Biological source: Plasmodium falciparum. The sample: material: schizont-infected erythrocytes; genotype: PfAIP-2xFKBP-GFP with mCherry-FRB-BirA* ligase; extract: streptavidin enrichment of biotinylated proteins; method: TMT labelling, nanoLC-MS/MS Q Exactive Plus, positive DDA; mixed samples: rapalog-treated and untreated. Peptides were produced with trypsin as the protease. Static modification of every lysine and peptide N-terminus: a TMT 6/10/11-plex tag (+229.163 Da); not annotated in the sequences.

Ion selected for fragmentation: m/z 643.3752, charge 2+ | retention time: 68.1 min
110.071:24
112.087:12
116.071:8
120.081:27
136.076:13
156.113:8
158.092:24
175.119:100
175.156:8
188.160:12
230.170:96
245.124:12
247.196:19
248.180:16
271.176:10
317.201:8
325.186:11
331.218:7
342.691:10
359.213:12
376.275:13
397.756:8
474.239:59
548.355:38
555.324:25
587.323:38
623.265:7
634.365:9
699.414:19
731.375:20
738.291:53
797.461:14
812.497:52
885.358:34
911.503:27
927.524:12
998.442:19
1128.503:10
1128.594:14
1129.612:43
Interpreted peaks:
175.12 y(1)
230.17 whole tag
474.24 b(2)
812.50 y(7)
587.32 b(3)
911.50 b(6)
158.09 y(1)-NH3
699.41 y(6)
797.46 b(5)
245.12 y(2)-NH3
112.09 imm R-NH3
359.21 b(1)
927.52 y(8)
325.19 int. PLN
634.37 prec-H2O²⁺
331.22 a(1)
Best match: EDLPLNISR - very likely
Mods: only the fixed ones | Molecular formula: C53[13C]4H97N14[15N]O18 | Precursor mass error: +9.2 ppm | Explained intensity: 53% | Backbone bonds with an ion: 6 of 8 | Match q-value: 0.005 | Measured neutral mass: 1284.736 Da | Termini: one end was not made by the enzyme